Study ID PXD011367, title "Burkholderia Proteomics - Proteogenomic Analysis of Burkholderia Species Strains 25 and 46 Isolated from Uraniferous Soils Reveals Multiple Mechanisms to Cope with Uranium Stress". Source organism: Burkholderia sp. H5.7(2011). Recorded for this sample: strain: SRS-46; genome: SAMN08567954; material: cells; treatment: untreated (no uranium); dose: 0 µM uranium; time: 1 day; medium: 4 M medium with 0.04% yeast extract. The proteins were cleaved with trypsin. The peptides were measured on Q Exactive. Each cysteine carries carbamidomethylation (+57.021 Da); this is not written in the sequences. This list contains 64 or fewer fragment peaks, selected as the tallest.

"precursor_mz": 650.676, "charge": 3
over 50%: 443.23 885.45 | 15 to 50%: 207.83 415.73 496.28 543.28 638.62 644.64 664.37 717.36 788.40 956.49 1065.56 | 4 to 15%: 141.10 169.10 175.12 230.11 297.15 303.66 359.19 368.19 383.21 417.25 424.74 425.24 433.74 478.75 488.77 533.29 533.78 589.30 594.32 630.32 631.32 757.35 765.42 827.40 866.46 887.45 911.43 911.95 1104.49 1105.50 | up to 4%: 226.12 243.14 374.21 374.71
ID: KPAGAAPATTQAPAGAGDRNK 0.99
Modifications: none; Theoretical neutral mass: 1949.0079 Da; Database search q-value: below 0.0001; Order taken from the database: K1-A3, G4-A5, P7-A8, G15-A16, G17-D18, R19-K21
Fragment assignments:
m/z 169.10: b4-NH3++
m/z 226.12: PAG internal
m/z 243.14: y2-H2O
m/z 297.15: QAP internal
m/z 359.19: y7++
m/z 368.19: QAPA internal
m/z 374.21: b9-H2O++
m/z 374.71: b9-NH3++
m/z 383.21: b9++
m/z 417.25: y3
m/z 424.74: b10-H2O++
m/z 425.24: b5
m/z 433.74: b10++
m/z 443.23: y9++
m/z 478.75: y10++
m/z 488.77: b11-H2O++
m/z 496.28: b6
m/z 533.29: b12++
m/z 533.78: y11-H2O++
m/z 589.30: y5
m/z 664.37: b8
m/z 717.36: y7
m/z 765.42: b9
m/z 788.40: y8
m/z 827.40: y18++
m/z 866.46: b10
m/z 885.45: y9
m/z 956.49: y10
m/z 1065.56: b12